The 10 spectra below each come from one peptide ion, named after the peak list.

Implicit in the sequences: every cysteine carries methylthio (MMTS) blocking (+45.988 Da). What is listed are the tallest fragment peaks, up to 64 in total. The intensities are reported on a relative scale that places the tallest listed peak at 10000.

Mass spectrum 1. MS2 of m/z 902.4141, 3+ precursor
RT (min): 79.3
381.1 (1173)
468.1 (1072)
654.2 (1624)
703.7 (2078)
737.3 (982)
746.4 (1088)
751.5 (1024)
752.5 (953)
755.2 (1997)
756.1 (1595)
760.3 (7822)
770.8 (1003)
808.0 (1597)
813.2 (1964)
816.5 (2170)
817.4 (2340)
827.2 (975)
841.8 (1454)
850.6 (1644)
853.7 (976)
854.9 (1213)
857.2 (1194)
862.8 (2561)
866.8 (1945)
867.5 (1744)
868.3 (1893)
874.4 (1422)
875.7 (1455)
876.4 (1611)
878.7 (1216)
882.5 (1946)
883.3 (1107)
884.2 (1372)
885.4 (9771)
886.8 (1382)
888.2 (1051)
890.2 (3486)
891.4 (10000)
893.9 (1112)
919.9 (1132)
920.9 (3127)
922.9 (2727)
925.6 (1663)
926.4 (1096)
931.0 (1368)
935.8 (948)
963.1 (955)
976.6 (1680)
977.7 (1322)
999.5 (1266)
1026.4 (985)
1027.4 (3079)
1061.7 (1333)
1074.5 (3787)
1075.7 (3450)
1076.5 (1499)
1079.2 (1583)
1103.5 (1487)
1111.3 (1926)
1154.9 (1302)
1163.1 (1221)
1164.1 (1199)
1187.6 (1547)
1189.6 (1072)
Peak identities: 381.1 y3 +FSK | 468.1 y4 +S | 654.2 y6 +SV | 755.2 y7 +T | 868.3 y8 +I | 925.6 y9 +G | 1074.5 y10 +C | 1187.6 y11 +I | 760.3 b13++ | 816.5 b14++ +I | 1026.4 b18++ | 1163.1 b21++ +SVS | 737.3 y7-H2O | 926.4 y9 iso1
Call: ADQELMTYSHDNIICGITSVSFSK (90%)
Precursor mass error: +0.8 ppm
Species: Homo sapiens

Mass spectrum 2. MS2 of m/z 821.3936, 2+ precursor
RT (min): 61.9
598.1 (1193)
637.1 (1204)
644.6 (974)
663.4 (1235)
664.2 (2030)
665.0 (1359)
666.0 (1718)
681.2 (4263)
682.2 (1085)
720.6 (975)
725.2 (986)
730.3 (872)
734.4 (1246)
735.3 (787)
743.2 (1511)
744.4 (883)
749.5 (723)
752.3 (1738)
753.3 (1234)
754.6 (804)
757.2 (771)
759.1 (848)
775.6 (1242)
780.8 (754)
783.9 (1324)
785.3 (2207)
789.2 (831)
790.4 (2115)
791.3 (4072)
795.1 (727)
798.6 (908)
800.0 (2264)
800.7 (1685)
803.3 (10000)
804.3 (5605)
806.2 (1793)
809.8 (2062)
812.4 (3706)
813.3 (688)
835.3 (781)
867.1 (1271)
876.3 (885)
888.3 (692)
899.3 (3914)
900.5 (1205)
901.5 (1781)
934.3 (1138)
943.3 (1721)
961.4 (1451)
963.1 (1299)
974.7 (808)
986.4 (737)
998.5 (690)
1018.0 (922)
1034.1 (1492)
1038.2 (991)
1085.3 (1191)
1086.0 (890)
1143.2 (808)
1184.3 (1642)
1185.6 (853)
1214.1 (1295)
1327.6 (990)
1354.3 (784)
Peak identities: 681.2 y6 | 752.3 y7 +A | 899.3 y8 +F | 998.5 y9 +V | 1184.3 y11 +DA | 1354.3 y13 +GI | 734.4 y14++ +L | 743.2 b8 | 961.4 b10 +FA | 664.2 y6-NH3 | 943.3 b10-H2O | 812.4 precursor-H2O++ | 682.2 y6 iso1 | 744.4 b8 iso1 | 900.5 y8 iso1
Call: SSLGIDAVFAGTNDM(+15.99)K (99%)
Precursor mass error: +0.6 ppm
Species: Caenorhabditis elegans

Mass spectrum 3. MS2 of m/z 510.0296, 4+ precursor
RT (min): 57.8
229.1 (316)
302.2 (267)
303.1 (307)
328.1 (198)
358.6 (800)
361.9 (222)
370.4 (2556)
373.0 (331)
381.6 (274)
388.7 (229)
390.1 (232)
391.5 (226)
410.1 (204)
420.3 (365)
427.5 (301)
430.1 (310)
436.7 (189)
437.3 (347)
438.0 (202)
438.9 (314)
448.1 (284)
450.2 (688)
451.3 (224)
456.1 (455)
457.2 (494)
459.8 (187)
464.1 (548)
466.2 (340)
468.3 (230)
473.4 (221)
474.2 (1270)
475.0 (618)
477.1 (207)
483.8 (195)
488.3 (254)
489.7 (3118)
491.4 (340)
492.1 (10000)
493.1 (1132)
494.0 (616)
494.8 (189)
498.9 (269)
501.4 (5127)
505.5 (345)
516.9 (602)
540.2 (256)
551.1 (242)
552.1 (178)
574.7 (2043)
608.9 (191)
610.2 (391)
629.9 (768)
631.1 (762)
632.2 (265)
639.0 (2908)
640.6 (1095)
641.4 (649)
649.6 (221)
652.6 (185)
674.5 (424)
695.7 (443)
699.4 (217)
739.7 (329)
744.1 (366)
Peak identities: 370.4 y6++ | 574.7 y10++ | 639.0 y11++ +E | 501.4 b4
Call: QM(+15.99)KPFIEDGVHPQLLIR (95%)
Precursor mass error: +0.8 ppm
Species: Caenorhabditis elegans

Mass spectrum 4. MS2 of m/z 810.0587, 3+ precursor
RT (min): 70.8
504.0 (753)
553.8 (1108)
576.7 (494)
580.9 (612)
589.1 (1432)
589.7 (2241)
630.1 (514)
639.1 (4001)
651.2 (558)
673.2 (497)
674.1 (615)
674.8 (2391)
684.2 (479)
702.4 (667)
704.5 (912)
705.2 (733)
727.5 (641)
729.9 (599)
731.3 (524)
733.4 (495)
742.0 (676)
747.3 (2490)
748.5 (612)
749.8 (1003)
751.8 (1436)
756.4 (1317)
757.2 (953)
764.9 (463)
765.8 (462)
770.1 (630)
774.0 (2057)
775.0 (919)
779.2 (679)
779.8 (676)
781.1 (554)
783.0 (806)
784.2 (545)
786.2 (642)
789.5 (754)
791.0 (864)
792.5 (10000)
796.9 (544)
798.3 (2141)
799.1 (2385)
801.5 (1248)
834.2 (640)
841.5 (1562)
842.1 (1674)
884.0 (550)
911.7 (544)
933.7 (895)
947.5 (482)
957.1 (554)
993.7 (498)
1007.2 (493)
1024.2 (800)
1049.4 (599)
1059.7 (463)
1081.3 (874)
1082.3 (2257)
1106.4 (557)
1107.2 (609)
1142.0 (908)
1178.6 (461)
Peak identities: 747.3 y7 | 789.5 y16++ | 1106.4 b10 | 589.7 b11++ +A | 639.1 b12++ +V | 841.5 b16++ | 1142.0 b22++ | 748.5 y7 iso1
Call: M(+15.99)FNVNDNVGVAVAGNYPDGFALK (90%)
Precursor mass error: +0.6 ppm
Species: Caenorhabditis elegans

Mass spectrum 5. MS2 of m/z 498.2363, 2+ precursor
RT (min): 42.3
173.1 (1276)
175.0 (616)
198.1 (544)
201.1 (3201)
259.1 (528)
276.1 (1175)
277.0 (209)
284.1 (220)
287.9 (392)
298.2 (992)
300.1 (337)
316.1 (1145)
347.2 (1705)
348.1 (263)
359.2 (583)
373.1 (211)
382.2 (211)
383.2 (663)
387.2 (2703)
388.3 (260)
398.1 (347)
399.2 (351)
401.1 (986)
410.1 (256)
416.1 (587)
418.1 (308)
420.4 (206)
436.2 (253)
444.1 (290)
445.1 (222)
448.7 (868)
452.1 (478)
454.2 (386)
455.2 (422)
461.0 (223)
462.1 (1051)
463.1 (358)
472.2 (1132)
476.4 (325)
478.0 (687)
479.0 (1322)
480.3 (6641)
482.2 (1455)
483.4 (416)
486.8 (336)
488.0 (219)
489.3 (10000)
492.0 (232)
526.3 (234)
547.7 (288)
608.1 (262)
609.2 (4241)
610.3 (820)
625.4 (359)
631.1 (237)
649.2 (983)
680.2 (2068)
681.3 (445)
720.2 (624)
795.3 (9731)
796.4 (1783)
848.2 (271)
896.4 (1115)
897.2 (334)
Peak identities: 175.0 y1 +R | 276.1 y2 +T | 347.2 y3 +A | 609.2 y5 +LC | 680.2 y6 +A | 795.3 y7 +D | 398.1 y7++ | 896.4 y8 +T | 448.7 y8++ | 201.1 b2 +VT | 316.1 b3 +D | 387.2 b4 +A | 649.2 b6 +LC | 720.2 b7 +A | 259.1 y2-NH3 | 298.2 b3-H2O | 482.2 b5-H2O | 173.1 a2 | 359.2 a4 | 489.3 precursor-H2O++ | 388.3 b4 iso1 | 483.4 b5-H2O iso1 | 610.3 y5 iso1 | 681.3 y6 iso1 | 796.4 y7 iso1 | 897.2 y8 iso1
Call: VTDALCATR (99%)
Precursor mass error: +0.5 ppm

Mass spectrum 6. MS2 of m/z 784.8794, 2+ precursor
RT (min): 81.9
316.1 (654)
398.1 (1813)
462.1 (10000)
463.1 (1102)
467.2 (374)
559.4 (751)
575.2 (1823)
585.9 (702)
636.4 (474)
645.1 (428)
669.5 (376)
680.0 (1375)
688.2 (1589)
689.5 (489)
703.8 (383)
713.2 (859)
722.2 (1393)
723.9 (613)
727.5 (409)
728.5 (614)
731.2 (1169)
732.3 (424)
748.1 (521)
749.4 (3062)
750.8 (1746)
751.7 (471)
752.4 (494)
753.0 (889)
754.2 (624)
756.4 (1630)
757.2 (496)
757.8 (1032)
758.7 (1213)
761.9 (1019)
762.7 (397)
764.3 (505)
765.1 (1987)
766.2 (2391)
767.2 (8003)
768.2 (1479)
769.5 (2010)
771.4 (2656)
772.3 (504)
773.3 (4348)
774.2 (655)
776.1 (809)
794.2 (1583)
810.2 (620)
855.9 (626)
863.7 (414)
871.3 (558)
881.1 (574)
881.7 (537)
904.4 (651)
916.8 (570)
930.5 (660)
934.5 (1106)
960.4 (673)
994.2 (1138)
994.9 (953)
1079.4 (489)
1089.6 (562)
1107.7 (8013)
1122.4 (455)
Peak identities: 462.1 y4 | 575.2 y5 +I | 688.2 y6 +L | 1122.4 y10 | 881.1 b8 | 994.2 b9 +L | 1107.7 b10 +I | 764.3 b7-H2O | 1079.4 a10 | 776.1 precursor-H2O++ | 463.1 y4 iso1
Call: FGLEGCEVLIPAM(+15.99)K (90%)
Precursor mass error: -0.4 ppm
Species: Caenorhabditis elegans

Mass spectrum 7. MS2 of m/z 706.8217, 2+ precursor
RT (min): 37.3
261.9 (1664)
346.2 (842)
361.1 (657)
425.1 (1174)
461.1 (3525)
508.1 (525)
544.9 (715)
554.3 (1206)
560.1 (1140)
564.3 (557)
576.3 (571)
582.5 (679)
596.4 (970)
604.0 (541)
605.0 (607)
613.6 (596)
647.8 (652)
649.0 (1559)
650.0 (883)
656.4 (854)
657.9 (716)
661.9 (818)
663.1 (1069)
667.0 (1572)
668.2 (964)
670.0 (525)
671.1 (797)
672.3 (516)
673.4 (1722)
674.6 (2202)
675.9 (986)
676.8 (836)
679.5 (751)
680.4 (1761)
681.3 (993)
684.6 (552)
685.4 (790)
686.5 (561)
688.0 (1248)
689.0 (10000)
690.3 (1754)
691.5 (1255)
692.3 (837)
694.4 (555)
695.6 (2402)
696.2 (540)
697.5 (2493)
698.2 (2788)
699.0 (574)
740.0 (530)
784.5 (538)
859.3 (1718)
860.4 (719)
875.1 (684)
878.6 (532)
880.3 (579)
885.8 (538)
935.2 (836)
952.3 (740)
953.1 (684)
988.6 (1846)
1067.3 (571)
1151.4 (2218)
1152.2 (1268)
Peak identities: 346.2 y3 +AQK | 461.1 y4 +D | 560.1 y5 +V | 673.4 y6 +L | 859.3 y8 +GE | 988.6 y9 +E | 1151.4 y10 +Y | 576.3 y10++ | 261.9 b2 +NM(+15.99) | 425.1 b3 +Y | 554.3 b4 +E | 740.0 b6 +GE | 952.3 b8 +LV | 1067.3 b9 +D | 935.2 b8-NH3 | 860.4 y8 iso1 | 1152.2 y10 iso1
Call: NM(+15.99)YEGELVDAQK (99%)
Precursor mass error: -0.1 ppm
Species: Caenorhabditis elegans

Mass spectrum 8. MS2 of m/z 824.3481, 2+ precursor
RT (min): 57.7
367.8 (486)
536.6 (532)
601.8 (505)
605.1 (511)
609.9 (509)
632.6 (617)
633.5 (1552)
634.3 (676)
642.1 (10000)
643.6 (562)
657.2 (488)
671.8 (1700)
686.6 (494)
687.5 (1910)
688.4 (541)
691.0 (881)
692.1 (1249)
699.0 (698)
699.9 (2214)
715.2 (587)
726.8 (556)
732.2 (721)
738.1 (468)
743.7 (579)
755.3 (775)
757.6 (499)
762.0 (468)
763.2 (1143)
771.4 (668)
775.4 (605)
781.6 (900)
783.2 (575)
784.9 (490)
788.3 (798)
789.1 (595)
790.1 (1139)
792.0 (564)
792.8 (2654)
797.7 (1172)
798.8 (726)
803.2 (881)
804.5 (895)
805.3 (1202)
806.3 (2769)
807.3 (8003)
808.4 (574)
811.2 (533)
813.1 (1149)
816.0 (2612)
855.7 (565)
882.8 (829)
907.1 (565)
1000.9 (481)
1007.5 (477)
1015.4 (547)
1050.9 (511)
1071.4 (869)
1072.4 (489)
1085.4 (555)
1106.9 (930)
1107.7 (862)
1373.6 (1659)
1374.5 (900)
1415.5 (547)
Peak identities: 657.2 y5 | 804.5 y6 +M(+15.99) | 1071.4 y9 +GPL | 642.1 y11++ +PN | 1072.4 y9 iso1
Call: TCDPNGPLM(+15.99)M(+15.99)YISK (90%)
Precursor mass error: +0.2 ppm
Species: Caenorhabditis elegans

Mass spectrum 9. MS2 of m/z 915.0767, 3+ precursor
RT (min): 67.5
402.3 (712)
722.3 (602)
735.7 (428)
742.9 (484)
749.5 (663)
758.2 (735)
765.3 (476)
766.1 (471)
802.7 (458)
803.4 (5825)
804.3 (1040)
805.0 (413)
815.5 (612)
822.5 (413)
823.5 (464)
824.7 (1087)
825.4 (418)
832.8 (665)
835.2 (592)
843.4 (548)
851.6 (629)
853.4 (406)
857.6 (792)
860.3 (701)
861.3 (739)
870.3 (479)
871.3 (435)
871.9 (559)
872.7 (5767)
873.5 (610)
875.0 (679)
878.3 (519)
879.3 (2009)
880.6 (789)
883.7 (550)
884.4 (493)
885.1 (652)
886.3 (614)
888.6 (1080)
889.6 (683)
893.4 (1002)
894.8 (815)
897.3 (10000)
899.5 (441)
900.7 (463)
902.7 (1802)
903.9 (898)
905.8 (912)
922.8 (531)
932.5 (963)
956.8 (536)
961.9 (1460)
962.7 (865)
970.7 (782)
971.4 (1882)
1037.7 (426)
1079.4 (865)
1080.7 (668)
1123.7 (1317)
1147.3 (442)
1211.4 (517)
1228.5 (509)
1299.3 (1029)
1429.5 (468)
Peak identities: 803.4 y7 | 932.5 y8 +E | 1079.4 y9 +F | 1228.5 y10 +C | 1429.5 y12 +NS | 822.5 y14++ +IT | 832.8 b15++ | 971.4 b17++ +FE | 1299.3 b23++ | 853.4 b8-H2O | 824.7 b15-NH3++ | 897.3 b16-H2O++ | 961.9 b17-H2O++ | 804.3 y7 iso1
Call: AYHEALSVNDITNSCFEPANQM(+15.99)VK (90%)
Precursor mass error: -0.2 ppm

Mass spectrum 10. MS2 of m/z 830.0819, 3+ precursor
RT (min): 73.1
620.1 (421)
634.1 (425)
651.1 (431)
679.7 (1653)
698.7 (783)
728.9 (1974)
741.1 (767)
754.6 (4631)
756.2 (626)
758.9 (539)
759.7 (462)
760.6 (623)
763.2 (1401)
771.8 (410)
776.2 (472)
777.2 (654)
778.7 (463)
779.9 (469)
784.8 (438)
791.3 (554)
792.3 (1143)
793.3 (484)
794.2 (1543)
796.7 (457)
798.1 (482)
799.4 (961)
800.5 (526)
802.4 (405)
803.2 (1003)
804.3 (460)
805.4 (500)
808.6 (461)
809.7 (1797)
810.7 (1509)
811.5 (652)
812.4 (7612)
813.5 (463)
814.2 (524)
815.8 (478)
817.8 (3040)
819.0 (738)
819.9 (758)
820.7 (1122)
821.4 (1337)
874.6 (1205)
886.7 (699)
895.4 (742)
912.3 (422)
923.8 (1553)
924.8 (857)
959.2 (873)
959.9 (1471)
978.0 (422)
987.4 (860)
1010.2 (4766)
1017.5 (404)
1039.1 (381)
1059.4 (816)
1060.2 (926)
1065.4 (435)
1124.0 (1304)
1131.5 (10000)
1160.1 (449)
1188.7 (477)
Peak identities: 1065.4 y11 | 679.7 y14++ +GHV | 809.7 y16++ +FL | 874.6 y17++ +E | 923.8 y18++ +V | 959.9 y19++ +A | 1010.2 y20++ +T | 1059.4 y21++ +V | 1124.0 y22++ +E | 1017.5 b10
Call: LGAEVTAVEFLGHVGGM(+15.99)GIDGEVSK (99%)
Precursor mass error: -3.1 ppm
Species: Caenorhabditis elegans

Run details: The study covers Caenorhabditis elegans and Homo sapiens. The digest was prepared with trypsin. Fragmentation = CID. Low-resolution MS/MS; allow 0.5 m/z on fragment masses.